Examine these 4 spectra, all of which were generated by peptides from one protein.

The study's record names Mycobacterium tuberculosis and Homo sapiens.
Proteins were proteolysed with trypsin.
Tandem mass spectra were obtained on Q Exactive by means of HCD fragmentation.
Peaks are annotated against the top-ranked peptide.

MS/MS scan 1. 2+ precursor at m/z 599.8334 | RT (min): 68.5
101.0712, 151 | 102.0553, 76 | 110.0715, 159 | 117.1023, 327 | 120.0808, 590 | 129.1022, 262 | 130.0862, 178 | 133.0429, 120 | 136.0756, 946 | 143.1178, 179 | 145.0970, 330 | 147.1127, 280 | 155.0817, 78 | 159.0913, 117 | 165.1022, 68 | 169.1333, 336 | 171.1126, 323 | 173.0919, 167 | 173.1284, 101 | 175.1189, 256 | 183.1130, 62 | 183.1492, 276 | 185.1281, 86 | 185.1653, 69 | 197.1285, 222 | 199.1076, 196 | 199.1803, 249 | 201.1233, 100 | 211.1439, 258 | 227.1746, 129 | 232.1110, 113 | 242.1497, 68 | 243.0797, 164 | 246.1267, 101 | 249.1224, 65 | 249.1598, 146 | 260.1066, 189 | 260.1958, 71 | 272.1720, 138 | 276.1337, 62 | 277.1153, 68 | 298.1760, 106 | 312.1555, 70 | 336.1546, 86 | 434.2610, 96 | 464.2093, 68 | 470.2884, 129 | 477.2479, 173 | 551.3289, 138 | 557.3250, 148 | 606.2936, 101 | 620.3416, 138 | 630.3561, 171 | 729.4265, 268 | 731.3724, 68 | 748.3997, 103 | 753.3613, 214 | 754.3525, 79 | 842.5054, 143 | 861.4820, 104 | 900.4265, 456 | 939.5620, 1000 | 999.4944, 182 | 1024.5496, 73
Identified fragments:
939.5620,y8
729.4265,y6
175.1189,y1
260.1066,b2
630.3561,y5
842.5054,y7
470.2884,y8²⁺
133.0429,immonium C(cam)
232.1110,a2
102.0553,immonium E
1024.5496,b9
Suggested sequence: VC[Carbamidomethyl]PLVNEVLR
Probability correct: 99%

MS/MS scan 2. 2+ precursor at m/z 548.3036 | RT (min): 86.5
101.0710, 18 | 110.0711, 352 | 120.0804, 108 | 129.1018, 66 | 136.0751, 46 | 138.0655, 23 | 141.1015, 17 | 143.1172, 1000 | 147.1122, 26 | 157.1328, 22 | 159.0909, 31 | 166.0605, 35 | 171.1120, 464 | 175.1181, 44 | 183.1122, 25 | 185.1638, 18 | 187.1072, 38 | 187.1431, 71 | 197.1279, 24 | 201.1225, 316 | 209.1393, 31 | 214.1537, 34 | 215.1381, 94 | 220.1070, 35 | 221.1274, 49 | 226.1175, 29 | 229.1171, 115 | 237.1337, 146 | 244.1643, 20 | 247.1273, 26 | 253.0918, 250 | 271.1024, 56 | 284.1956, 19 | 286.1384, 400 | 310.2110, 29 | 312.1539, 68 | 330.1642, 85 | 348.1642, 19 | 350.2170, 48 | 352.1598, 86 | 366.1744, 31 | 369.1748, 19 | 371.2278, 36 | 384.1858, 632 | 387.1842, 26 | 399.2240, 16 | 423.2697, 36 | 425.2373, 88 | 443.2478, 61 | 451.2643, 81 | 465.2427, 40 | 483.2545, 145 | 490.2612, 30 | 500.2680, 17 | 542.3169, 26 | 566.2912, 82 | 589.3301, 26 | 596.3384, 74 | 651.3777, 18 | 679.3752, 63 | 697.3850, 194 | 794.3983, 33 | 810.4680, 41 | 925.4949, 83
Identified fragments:
143.1172,a2
384.1858,y3
171.1120,b2
286.1384,b3
110.0711,immonium H
253.0918,internal HD
697.3850,y6
237.1337,internal VH
483.2545,y4
229.1171,y2-H2O
215.1381,internal IT
352.1598,internal VHD
330.1642,internal DIT
925.4949,y8
451.2643,internal TLVH
596.3384,y5
187.1431,internal IT-CO
312.1539,internal DIT-H2O
679.3752,y6-H2O
443.2478,internal LDIT
350.2170,internal LVH
810.4680,y7
465.2427,y4-H2O
371.2278,a4
366.1744,y3-H2O
209.1393,internal VH-CO
247.1273,y2
197.1279,internal IT-H2O
500.2680,b5
399.2240,b4
Suggested sequence: GLDITLVHDI
Probability correct: 99%

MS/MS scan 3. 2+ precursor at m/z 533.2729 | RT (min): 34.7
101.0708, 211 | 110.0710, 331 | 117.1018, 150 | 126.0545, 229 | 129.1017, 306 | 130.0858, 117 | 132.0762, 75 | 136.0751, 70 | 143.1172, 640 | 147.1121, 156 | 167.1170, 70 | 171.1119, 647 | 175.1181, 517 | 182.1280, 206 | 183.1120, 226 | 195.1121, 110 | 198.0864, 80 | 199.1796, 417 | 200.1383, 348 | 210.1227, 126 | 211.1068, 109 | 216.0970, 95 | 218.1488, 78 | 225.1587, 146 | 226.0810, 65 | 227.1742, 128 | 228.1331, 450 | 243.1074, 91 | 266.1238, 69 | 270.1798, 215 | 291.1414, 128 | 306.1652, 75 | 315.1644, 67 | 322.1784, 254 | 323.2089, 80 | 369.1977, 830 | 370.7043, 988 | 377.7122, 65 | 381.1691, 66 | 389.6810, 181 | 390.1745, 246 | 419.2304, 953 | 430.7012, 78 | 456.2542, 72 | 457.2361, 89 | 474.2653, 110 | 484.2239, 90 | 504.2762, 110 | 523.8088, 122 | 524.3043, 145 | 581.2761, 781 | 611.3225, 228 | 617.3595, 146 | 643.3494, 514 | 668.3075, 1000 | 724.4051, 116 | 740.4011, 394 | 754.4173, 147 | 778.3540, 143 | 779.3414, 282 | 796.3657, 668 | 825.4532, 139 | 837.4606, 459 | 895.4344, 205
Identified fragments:
668.3075,y6
369.1977,y3
581.2761,y5
796.3657,y7
171.1119,b2
143.1172,a2
175.1181,y1
228.1331,internal VQ
200.1383,internal VQ-CO
110.0710,immonium H
779.3414,y7-NH3
390.1745,y7-NH3²⁺
270.1798,b3
101.0708,immonium Q
895.4344,y8
389.6810,y7-H2O²⁺
778.3540,y7-H2O
291.1414,y5²⁺
216.0970,internal QS
484.2239,y4
198.0864,internal QS-H2O
315.1644,internal VQS
Suggested sequence: GLVQSPDGHR
Probability correct: 99%

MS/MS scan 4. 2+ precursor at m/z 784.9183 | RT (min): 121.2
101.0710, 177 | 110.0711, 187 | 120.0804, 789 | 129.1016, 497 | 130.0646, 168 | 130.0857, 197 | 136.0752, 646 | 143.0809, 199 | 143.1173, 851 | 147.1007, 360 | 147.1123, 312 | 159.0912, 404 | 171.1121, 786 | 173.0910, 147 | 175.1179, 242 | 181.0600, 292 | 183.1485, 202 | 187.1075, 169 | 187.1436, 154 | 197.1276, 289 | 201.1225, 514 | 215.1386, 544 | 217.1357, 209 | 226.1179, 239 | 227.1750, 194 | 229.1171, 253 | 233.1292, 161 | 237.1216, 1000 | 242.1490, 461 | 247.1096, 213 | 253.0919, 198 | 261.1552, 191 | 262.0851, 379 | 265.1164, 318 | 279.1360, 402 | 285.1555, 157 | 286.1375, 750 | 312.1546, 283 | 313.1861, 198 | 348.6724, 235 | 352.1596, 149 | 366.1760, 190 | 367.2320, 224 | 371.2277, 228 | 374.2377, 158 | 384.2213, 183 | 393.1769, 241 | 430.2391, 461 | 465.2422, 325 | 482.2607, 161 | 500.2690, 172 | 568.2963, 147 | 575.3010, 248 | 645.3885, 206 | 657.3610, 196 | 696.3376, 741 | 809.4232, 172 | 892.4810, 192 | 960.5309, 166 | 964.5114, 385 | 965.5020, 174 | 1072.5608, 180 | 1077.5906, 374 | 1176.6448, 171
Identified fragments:
143.1173,a2
171.1121,b2
286.1375,b3
215.1386,y2-CH4SO
279.1360,y2
964.5114,b9
1077.5906,b10
465.2422,internal LVHD
393.1769,y3
892.4810,y8-CH4SO
366.1760,internal HDI
110.0711,immonium H
500.2690,b5
1176.6448,b11
482.2607,b5-H2O
352.1596,internal VHD
Suggested sequence: GLDITLVHDIVNM[Oxidation]L
Probability correct: 99%

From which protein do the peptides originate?
BPI fold-containing family A member 1 (BPIFA1, Q9NP55, Homo sapiens).

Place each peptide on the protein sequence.
GLVQSPDGHR (119-128), VCPLVNEVLR (223-232), GLDITLVHDI (233-242), GLDITLVHDIVNML (233-246).

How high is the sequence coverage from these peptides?
covered=34; length=256 residues; coverage=13%